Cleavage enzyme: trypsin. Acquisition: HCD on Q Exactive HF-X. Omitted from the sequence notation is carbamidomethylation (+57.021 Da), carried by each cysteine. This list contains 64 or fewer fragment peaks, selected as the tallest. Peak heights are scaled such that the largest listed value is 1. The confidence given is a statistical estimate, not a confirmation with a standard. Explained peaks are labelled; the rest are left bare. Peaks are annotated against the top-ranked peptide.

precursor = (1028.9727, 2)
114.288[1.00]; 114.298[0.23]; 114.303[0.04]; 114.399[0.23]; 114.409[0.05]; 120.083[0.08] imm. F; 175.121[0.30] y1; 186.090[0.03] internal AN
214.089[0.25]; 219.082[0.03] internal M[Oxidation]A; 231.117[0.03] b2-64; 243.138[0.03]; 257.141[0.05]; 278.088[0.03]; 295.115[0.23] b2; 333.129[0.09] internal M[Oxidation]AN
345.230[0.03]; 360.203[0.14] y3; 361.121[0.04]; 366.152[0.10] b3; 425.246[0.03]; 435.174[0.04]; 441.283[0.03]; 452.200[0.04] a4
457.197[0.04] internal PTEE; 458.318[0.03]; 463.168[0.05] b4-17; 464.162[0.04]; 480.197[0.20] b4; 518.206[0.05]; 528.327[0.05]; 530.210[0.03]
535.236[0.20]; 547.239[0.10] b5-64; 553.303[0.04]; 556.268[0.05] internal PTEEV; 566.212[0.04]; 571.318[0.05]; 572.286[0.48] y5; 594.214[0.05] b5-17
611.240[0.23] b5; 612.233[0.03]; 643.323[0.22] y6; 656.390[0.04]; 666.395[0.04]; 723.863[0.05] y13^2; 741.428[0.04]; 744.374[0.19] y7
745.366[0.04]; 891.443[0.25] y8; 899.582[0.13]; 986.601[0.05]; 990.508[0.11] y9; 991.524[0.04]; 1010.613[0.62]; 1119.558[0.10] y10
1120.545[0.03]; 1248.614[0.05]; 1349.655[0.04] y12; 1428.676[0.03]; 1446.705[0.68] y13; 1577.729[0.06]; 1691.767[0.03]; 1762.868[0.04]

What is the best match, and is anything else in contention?
FM[Oxidation]ANMPTEEVFTAPDANR, 99%

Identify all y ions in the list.
y1, y3, y5, y6, y7, y8, y9, y10, y12 and y13.

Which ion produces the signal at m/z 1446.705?
The peak at m/z 1446.705 is assigned to y13, which represents the last 13 residues (PTEEVFTAPDANR), charge 1+.

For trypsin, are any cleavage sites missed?
There are none.